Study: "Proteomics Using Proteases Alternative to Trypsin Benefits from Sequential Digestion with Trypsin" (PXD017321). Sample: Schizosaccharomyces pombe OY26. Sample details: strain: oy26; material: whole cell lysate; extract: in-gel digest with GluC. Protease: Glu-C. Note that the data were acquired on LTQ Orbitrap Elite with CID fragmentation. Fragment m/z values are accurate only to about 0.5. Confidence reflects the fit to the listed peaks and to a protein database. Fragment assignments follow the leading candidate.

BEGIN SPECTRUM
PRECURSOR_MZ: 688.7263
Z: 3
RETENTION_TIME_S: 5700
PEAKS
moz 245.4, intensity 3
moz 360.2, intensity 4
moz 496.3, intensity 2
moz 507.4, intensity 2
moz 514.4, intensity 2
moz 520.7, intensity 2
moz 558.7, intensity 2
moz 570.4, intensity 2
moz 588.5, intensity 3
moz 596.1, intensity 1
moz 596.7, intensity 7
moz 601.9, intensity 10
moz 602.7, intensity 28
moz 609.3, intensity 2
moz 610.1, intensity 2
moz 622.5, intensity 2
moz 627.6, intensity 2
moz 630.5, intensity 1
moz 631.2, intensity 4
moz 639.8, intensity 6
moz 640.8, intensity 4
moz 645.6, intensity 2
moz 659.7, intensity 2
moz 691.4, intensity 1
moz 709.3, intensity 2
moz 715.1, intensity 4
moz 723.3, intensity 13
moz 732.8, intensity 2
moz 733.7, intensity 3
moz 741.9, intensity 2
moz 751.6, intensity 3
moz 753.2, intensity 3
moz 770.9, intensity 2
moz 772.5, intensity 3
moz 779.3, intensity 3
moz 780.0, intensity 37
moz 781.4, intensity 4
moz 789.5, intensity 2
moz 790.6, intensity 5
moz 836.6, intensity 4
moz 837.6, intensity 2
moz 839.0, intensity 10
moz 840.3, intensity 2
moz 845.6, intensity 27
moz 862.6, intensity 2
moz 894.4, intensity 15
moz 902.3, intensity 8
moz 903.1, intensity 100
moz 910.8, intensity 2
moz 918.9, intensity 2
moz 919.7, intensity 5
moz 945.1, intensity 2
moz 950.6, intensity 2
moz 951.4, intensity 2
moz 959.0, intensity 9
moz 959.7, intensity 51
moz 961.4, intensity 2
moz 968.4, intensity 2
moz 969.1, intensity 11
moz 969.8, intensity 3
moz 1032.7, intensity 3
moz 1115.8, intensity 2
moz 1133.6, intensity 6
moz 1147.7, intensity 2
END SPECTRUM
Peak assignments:
- 918.9: y17^2
- 790.6: b8
- 496.3: b10^2
- 723.3: b14^2
- 780.0: b15^2
- 959.0: b18^2
- 772.5: b8-H2O
- 894.4: b17-NH3^2
Assignment: KVLIAAHGNSLRALIMDLE - 0.99
Modified residues: none
Formula: C91H158N26O26S
Share of listed intensity explained: 19%
Bonds covered: 6 of 18
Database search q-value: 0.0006
From protein: Phosphoglycerate mutase (gpm1, P36623)
Taxon: Schizosaccharomyces pombe
Neutral mass: 2063.157 Da
Order taken from the database: K1-V2, L3-G8, N9-S10, L11-L14, M16-L18